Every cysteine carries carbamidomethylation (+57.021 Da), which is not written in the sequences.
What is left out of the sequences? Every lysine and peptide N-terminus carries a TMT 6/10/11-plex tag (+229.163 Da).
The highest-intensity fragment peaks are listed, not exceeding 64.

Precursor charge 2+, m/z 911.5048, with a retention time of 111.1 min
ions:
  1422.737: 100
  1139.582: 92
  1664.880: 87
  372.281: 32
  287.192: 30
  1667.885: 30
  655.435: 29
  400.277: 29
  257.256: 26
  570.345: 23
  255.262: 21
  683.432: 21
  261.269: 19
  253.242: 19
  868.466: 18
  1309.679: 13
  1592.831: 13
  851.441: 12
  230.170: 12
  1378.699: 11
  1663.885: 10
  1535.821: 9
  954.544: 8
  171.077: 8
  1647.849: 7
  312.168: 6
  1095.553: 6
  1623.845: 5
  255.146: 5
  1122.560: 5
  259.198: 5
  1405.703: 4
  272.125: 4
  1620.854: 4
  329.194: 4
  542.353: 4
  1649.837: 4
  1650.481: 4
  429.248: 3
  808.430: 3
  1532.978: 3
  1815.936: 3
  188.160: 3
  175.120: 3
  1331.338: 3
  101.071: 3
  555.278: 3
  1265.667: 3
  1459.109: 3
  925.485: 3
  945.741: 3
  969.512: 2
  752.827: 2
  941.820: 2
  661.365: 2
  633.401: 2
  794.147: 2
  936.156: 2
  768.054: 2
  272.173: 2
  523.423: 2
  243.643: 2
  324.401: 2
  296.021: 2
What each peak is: 175.120 = y1 +R | 272.173 = y2 +P | 329.194 = y3 +G | 868.466 = y9 | 969.512 = y10 +T | 1139.582 = y12 +P[Oxidation]G | 1309.679 = y14 +GI | 1422.737 = y15 +P[Oxidation] | 1535.821 = y16 +L | 287.192 = b1 +G | 400.277 = b2 +L | 570.345 = b4 +P[Oxidation]G | 683.432 = b5 +I | 954.544 = b8 +P[Oxidation]GT | 255.146 = y2-NH3 | 312.168 = y3-NH3 | 851.441 = y9-NH3 | 1122.560 = y12-NH3 | 1405.703 = y15-NH3 | 259.198 = a1 | 372.281 = a2 | 542.353 = a4 | 655.435 = a5 | 171.077 = internal-P[Oxidation]G | 272.125 = internal-P[Oxidation]GT | 555.278 = internal-P[Oxidation]GIP[Oxidation]GT | 101.071 = immonium Q | 230.170 = cleaved tag
Sequences that fit:
  GLP[Oxidation]GIP[Oxidation]GTP[Oxidation]GIGAQGPR: 75%
  another sequence or form: 25%
Measured neutral mass: 1820.995 Da

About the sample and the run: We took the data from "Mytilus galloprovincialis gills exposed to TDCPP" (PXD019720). The sample was prepared from Mytilus galloprovincialis. Conditions of this sample: run type: fraction series; material: gills; mixed conditions: control, solvent control (acetone) and TDCPP 10 µg/L at 7 and 28 days; extract: high pH reversed-phase peptide fraction; fraction: fraction 6. Digestion of the proteins employed trypsin. The instrument used was LTQ Orbitrap Elite.